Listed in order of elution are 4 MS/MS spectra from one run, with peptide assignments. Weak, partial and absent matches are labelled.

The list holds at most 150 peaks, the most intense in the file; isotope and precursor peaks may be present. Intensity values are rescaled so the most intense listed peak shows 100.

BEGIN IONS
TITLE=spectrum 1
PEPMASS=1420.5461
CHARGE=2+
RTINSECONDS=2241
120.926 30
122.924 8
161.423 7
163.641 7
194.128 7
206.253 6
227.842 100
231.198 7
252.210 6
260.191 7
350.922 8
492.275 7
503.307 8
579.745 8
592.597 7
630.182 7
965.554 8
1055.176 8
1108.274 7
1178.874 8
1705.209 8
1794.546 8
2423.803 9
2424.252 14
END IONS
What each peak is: none made
Interpretation: not identified

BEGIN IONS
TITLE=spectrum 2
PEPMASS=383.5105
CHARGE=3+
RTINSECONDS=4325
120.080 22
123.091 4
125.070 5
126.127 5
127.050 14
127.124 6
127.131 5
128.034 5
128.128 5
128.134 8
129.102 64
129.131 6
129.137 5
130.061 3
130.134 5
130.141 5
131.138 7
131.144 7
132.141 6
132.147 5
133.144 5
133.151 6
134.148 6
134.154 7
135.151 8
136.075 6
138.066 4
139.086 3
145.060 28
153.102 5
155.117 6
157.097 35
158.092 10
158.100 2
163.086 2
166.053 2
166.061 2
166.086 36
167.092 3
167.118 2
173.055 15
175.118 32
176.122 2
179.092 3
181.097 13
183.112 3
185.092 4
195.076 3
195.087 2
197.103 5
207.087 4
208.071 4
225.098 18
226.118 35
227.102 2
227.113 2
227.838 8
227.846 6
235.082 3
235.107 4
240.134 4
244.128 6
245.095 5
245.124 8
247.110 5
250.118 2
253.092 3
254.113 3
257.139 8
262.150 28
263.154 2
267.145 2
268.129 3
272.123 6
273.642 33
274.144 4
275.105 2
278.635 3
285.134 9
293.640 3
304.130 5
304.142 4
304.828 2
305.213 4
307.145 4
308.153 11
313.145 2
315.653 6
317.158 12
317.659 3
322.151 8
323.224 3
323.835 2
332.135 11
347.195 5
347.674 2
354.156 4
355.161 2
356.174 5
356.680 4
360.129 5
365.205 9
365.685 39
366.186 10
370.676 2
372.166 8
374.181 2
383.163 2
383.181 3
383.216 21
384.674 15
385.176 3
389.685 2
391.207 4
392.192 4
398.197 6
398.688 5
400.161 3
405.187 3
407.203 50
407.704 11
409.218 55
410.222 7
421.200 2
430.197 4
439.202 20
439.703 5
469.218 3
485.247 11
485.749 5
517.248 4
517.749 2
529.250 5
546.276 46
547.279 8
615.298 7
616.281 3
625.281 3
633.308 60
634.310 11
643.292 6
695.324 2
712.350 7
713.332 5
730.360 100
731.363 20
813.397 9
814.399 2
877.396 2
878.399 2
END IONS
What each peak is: none made
Interpretation: none found

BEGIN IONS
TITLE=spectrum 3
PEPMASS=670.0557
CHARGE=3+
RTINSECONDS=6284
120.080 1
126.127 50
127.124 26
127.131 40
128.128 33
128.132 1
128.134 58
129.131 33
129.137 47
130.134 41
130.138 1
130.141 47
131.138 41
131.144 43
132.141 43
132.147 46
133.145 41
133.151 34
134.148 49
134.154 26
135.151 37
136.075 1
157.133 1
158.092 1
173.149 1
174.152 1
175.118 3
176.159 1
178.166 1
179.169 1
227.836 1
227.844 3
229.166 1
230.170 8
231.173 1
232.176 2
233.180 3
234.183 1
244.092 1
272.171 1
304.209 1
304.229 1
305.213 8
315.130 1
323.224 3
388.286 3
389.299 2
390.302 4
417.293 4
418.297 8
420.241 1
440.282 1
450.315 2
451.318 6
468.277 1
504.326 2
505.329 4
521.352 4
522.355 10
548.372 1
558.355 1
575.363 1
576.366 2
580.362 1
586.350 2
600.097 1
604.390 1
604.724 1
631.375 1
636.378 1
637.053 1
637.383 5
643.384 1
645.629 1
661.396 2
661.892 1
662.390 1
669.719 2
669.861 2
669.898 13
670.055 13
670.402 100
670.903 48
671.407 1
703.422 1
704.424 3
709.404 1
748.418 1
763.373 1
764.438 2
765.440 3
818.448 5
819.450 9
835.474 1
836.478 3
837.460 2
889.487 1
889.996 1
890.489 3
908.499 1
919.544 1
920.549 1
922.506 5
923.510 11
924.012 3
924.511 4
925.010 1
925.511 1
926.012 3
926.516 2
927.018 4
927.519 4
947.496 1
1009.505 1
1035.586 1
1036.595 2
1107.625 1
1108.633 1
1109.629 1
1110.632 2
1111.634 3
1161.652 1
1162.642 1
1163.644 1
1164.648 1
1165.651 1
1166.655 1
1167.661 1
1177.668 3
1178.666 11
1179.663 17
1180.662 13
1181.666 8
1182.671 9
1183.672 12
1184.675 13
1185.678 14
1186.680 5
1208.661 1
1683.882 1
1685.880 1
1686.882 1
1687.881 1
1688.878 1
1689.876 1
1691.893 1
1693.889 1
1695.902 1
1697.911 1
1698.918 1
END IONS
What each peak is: 451.318 y1 +K[TMTpro]; 580.362 y2 +E; 709.404 y3 +E; 837.460 y4 +Q; 1009.505 y6 +GD; 468.277 b1 +[TMTpro]-Y; 586.350 b5^2; 819.450 y4-18; 440.282 a1; 670.055 precursor^3; 136.075 imm(Y); 305.213 tag ion; 126.127 reporter; 127.124 reporter; 127.131 reporter; 128.128 reporter; 128.132 reporter; 128.134 reporter; 129.131 reporter; 129.137 reporter; 130.134 reporter; 130.138 reporter; 130.141 reporter; 131.138 reporter; 131.144 reporter; 132.141 reporter; 132.147 reporter; 133.145 reporter; 133.151 reporter; 134.148 reporter; 134.154 reporter; 135.151 reporter
Interpretation: [TMTpro]-YK[TMTpro]VGDQEEK[TMTpro]
P(correct): 85%

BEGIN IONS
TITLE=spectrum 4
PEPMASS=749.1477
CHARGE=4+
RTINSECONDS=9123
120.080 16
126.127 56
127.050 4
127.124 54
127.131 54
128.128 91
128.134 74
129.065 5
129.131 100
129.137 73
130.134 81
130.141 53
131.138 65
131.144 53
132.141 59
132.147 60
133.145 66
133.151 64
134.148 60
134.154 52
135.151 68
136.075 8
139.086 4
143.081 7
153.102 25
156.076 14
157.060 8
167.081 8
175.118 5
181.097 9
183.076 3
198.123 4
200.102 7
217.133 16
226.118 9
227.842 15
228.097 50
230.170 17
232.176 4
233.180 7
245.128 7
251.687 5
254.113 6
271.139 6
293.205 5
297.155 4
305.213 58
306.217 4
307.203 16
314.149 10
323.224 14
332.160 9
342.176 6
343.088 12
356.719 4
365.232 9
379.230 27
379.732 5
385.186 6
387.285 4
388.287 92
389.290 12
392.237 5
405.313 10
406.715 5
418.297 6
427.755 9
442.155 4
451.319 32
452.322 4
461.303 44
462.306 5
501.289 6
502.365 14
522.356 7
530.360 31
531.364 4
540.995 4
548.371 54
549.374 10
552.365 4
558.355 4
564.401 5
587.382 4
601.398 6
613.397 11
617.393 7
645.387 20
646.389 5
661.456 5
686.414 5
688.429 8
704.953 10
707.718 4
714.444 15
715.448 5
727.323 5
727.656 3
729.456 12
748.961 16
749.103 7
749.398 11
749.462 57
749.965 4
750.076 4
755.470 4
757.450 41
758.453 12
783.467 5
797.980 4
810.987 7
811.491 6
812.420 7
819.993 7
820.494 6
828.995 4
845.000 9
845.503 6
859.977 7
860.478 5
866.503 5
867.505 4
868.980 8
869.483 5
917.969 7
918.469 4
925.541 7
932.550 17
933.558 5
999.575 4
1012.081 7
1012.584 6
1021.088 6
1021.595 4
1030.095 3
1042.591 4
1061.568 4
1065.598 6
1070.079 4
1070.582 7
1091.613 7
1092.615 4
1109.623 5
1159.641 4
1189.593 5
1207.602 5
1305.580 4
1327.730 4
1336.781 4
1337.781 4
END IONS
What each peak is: none made
Interpretation: unassigned

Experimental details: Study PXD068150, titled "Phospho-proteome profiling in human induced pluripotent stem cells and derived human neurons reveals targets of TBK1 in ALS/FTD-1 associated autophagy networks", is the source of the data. The sample originates from Homo sapiens. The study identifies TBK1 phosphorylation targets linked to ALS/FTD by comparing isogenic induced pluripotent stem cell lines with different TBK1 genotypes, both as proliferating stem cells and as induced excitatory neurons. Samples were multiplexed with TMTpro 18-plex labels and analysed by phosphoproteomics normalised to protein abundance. Sample details: method: TMTpro 18-plex, Orbitrap HCD MS2. Protein digestion was performed with trypsin. Peptide fragmentation: HCD.